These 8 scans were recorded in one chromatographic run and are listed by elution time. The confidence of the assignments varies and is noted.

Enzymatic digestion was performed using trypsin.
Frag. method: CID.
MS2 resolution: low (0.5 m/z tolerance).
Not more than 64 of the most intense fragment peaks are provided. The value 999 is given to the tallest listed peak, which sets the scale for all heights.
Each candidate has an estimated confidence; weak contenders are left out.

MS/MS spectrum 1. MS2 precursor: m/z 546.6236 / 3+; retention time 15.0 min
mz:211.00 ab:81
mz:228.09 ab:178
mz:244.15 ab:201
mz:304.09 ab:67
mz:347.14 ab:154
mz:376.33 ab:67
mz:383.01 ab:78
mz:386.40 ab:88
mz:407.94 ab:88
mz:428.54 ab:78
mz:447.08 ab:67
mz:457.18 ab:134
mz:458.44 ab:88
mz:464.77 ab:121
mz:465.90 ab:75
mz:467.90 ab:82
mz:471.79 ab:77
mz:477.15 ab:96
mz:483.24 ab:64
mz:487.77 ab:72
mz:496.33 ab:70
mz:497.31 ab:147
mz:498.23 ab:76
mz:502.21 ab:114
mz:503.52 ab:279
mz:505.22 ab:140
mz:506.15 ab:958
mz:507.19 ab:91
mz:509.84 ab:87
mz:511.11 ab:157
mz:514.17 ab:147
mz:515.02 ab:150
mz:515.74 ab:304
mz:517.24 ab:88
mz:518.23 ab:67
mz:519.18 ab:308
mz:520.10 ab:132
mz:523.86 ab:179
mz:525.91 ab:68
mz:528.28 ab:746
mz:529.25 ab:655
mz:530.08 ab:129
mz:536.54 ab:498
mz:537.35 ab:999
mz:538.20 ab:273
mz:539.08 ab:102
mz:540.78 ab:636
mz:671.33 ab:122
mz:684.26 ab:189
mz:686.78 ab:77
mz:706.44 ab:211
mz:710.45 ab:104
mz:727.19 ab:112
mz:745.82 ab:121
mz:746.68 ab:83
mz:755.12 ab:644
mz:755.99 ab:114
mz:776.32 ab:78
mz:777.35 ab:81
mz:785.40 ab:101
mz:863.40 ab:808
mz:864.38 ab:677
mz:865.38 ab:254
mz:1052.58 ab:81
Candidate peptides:
1. KPAEEEPAAEKAPAAK as its M+1 isotope	very strong, 99%
PTMs: none | Formula: C71H117N19O25 | Neutral mass: 1636.849 Da (M+1 peak) | Order taken from the database: P7-A8, A9-E10, P13-A14, A15-K16
Fragment ions: y4+ 386.40 | y5+ 457.18 | y10++ 477.15 | b5-H2O+ 537.35 | b5-H2O+ iso1 538.20 | y13++ 671.33 | b6+ 684.26 | y14++ 706.44 | b14++ 710.45 | b15++ or y15-H2O++ 745.82 | y15++ 755.12 | y8+ 785.40 | b10+ 1052.58

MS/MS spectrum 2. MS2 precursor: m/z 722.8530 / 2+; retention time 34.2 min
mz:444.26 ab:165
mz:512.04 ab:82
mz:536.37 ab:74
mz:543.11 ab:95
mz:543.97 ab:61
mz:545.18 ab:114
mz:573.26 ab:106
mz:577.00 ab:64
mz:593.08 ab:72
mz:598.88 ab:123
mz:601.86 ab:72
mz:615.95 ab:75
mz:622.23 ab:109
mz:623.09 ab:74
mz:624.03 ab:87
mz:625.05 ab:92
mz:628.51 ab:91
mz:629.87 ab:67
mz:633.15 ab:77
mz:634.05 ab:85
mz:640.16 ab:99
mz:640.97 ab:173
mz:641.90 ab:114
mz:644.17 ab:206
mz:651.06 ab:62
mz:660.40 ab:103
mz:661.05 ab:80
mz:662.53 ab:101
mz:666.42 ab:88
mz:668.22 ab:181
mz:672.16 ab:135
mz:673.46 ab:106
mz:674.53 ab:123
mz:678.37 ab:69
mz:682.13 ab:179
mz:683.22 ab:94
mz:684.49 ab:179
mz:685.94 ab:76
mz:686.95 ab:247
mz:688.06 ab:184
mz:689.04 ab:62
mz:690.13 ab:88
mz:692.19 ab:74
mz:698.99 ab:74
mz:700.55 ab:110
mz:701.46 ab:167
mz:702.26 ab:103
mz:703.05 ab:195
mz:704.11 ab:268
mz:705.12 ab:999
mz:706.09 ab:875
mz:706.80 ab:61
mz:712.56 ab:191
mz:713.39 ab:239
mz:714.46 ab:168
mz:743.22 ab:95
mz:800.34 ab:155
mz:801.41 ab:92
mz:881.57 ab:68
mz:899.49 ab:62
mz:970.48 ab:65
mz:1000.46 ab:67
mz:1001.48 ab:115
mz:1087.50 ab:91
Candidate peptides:
1. DADTAAVVQEPEAK as its M+1 isotope	strong, 90%
PTMs: none | Formula: C60H98N16O25 | Neutral mass: 1443.691 Da (M+1 peak) | Order taken from the database: D1-A5, P11-K14
Fragment ions: y4+ 444.26 | b6+ 545.18 | y5+ 573.26 | b7+ 644.17 | y6+ 701.46 | prec-H2O++ 713.39 | y7+ 800.34 | y7+ iso1 801.41 | y8-H2O+ 881.57 | y8+ 899.49 | y9+ 970.48 | b10+ 1000.46

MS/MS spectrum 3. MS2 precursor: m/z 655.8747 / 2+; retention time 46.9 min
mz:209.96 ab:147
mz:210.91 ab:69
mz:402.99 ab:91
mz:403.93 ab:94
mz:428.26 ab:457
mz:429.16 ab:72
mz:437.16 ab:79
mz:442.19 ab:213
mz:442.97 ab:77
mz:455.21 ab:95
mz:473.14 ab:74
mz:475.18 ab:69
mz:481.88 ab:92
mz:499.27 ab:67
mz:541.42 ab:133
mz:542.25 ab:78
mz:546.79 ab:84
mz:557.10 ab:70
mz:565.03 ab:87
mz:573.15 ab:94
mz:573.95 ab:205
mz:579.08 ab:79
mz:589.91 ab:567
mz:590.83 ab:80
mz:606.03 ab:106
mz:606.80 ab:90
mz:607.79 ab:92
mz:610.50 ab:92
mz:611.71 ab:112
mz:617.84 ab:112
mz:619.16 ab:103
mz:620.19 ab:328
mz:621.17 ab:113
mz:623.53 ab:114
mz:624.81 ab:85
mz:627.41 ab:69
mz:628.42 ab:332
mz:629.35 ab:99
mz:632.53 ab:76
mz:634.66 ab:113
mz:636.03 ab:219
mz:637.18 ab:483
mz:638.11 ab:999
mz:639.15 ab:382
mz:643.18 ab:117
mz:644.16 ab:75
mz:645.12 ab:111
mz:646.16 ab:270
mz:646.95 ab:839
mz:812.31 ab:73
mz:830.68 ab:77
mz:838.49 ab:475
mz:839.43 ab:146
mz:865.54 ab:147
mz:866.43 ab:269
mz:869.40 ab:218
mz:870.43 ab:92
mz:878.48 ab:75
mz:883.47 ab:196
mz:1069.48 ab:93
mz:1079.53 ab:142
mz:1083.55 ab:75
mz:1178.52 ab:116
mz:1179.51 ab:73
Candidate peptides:
1. LNTGSPITVPVGR	moderate, 80%
Neutral mass: 1309.735 Da
Fragment ions: y4+ 428.26 | y4+ iso1 429.16 | b5-H2O+ 455.21 | b5+ 473.14 | y6+ 628.42 | y6+ iso1 629.35 | prec-H2O++ 646.95 | y8+ 838.49 | y8+ iso1 839.43 | b9-H2O+ 865.54 | b9-NH3+ 866.43 | b9+ 883.47 | b11+ 1079.53 | y11+ 1083.55

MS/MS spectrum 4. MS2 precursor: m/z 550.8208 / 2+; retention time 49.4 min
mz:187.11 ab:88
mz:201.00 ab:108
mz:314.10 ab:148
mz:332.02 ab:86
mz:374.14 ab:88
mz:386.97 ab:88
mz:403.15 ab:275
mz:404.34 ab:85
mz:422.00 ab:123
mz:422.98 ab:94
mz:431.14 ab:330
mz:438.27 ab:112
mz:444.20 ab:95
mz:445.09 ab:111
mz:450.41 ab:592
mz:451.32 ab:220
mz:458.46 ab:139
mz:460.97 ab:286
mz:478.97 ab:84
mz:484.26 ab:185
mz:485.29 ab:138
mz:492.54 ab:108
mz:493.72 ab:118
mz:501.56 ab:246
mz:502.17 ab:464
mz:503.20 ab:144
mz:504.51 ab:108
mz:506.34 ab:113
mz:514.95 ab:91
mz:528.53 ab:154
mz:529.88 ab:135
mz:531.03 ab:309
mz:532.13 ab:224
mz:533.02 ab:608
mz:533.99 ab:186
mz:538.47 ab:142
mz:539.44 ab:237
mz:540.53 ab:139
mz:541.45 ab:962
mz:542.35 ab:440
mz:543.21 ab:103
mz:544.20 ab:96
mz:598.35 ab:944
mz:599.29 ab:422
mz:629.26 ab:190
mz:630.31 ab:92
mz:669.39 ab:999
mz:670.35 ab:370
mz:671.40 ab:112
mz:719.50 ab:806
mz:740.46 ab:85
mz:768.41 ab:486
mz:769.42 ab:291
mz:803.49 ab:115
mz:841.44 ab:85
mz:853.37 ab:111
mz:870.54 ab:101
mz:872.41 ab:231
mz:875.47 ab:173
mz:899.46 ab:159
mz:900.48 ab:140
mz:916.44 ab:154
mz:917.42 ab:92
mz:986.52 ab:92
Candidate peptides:
1. ISMVAPNLVR as its M+1 isotope	very strong, 99%
PTMs: none | Formula: C48H86N14O13S | Neutral mass: 1099.627 Da (M+1 peak) | Order taken from the database: P6-R10
Fragment ions: b2+ 201.00 | b3-H2O+ 314.10 | b3+ 332.02 | a4+ 403.15 | b4+ 431.14 | y8++ 450.41 | b5-H2O+ or y4-NH3+ 484.26 | y9++ 493.72 | b5+ 502.17 | b5+ iso1 503.20 | prec-H2O++ 541.45 | y5+ 598.35 | y6+ 669.39 | y6+ iso1 670.35 | y7+ 768.41 | y7+ iso1 769.42 | y8+ 899.46 | y9+ 986.52

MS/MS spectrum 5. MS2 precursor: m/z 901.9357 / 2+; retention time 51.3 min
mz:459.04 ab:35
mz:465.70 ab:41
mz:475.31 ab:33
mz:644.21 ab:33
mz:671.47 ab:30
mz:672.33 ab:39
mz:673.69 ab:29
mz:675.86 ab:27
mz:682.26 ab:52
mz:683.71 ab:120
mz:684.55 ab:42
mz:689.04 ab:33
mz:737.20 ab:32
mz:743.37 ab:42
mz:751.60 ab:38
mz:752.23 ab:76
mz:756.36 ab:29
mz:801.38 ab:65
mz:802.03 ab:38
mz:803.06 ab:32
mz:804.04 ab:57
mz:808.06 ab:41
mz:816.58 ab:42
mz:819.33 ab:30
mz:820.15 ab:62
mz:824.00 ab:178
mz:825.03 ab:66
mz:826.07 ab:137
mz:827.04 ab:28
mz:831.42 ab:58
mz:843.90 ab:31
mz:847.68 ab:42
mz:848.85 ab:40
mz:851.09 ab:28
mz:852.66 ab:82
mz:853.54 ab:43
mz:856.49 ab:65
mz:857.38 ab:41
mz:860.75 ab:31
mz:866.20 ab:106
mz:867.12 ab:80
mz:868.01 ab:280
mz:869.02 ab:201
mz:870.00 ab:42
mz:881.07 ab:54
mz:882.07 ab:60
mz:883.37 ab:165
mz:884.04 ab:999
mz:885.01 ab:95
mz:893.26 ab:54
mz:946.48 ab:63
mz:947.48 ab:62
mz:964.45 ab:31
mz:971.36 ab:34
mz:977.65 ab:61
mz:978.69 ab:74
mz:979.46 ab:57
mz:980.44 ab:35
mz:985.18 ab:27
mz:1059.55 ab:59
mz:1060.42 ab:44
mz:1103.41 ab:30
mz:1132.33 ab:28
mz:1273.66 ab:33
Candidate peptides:
1. AVDDGADVIDC[+57.0215]PVQVTK as its M+1 isotope	strong, 90%
PTMs: carbamidomethylation on C11 | Formula: C75H124N20O29S | Neutral mass: 1801.857 Da (M+1 peak) | Order taken from the database: V2-A6, P12-V13, Q14-K17
Fragment ions: y4+ 475.31 | b7+ 644.21 | y6+ 671.47 | b8+ 743.37 | y7+ 831.42 | b9+ 856.49 | b9+ iso1 857.38 | y16++ 866.20 | y8+ 946.48 | b10+ 971.36 | y9+ 1059.55 | y9+ iso1 1060.42 | y11+ 1273.66

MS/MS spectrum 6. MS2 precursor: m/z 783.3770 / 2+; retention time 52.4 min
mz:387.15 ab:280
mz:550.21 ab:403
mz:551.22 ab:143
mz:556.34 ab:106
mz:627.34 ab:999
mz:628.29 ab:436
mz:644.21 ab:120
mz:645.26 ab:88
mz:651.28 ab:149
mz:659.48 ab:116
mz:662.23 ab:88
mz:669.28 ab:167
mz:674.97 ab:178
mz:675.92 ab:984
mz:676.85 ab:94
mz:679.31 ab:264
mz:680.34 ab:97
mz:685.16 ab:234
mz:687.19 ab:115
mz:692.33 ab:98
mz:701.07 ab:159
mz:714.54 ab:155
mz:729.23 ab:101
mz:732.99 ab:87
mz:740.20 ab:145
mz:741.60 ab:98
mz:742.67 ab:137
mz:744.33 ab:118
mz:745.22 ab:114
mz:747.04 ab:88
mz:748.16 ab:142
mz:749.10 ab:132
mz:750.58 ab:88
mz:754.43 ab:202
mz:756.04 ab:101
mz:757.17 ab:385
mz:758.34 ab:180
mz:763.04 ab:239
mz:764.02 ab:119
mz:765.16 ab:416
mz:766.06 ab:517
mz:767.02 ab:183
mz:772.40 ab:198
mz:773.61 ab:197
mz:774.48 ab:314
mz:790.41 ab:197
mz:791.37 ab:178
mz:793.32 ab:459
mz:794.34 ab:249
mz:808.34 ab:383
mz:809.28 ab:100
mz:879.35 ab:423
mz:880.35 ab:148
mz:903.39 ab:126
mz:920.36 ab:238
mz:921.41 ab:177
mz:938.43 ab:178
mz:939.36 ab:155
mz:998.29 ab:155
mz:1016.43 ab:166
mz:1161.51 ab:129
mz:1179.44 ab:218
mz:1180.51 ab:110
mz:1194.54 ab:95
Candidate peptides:
1. ELGSC[+57.0215]DLYPQNLR as its M+1 isotope	strong, 85%
PTMs: carbamidomethylation on C5 | Formula: C66H105N19O23S | Neutral mass: 1564.739 Da (M+1 peak) | Order taken from the database: E1-S4, C5-D6, P9-R13
Fragment ions: b4+ 387.15 | y5+ 627.34 | y5+ iso1 628.29 | b6-H2O+ 644.21 | b6+ 662.23 | y6+ 790.41 | y7+ 903.39 | b8-H2O+ 920.36 | b8-H2O+ iso1 921.41 | b8+ 938.43 | y9-NH3+ 1161.51

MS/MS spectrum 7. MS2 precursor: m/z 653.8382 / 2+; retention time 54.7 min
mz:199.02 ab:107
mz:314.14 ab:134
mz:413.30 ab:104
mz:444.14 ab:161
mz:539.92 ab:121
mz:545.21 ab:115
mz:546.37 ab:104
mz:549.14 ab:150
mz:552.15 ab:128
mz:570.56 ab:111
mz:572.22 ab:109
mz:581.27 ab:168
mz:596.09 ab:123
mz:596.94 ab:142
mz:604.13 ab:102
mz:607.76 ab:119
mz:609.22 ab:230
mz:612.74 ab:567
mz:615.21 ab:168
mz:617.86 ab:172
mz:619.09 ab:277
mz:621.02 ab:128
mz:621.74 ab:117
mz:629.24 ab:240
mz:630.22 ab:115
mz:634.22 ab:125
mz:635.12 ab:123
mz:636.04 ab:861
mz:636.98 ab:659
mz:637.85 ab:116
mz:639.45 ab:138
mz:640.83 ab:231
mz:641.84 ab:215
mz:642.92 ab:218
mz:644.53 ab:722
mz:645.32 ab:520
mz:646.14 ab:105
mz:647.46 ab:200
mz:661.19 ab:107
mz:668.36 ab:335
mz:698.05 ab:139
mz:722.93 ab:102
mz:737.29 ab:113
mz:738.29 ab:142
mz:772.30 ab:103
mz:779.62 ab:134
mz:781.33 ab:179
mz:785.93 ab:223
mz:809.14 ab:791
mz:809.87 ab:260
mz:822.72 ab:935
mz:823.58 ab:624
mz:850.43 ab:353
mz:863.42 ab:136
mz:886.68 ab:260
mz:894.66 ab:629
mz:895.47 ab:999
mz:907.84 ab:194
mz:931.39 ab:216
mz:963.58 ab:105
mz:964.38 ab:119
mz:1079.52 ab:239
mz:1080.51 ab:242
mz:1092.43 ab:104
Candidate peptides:
1. LIDNLQDEFAK as its M+1 isotope	moderate, 80%
Neutral mass: 1305.662 Da (M+1 peak)
Fragment ions: a3+ 314.14 | y10++ 596.94 | y5+ 609.22 | prec-H2O++ 644.53 | y6+ 737.29 | y7+ 850.43 | y8+ 964.38 | y9+ 1079.52

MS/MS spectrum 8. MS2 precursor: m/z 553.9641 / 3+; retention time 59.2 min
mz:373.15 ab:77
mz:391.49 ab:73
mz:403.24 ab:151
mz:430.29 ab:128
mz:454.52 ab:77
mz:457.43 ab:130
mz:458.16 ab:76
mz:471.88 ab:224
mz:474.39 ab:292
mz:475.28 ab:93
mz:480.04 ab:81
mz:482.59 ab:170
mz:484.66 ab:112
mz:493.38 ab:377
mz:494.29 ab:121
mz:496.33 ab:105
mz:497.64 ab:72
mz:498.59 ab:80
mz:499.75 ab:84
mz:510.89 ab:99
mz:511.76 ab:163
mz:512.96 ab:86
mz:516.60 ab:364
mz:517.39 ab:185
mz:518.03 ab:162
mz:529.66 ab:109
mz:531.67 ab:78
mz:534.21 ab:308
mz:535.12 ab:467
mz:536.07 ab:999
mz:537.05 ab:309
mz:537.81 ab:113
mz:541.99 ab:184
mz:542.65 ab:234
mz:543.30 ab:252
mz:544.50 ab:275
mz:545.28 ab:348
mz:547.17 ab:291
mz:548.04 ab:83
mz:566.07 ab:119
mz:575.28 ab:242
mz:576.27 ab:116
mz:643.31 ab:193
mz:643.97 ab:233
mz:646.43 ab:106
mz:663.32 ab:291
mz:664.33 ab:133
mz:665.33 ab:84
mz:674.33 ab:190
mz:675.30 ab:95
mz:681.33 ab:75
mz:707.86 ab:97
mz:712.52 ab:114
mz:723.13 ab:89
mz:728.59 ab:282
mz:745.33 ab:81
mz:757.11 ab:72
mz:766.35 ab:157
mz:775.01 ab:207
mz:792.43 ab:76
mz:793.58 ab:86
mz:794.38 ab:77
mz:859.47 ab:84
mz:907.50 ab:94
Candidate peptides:
1. HLTTLSFNAVEELGK as its M+1 isotope	very strong, 98%
PTMs: none | Formula: C74H119N19O24 | Neutral mass: 1658.870 Da (M+1 peak) | Order taken from the database: H1-F7, E11-L13
Fragment ions: y7++ 373.15 | y8++ 430.29 | b9++ 493.38 | y5+ 575.28 | y5+ iso1 576.27 | y6+ 674.33 | y6+ iso1 675.30 | b13++ 728.59 | y7+ 745.33 | b14++ 757.11 | y8+ 859.47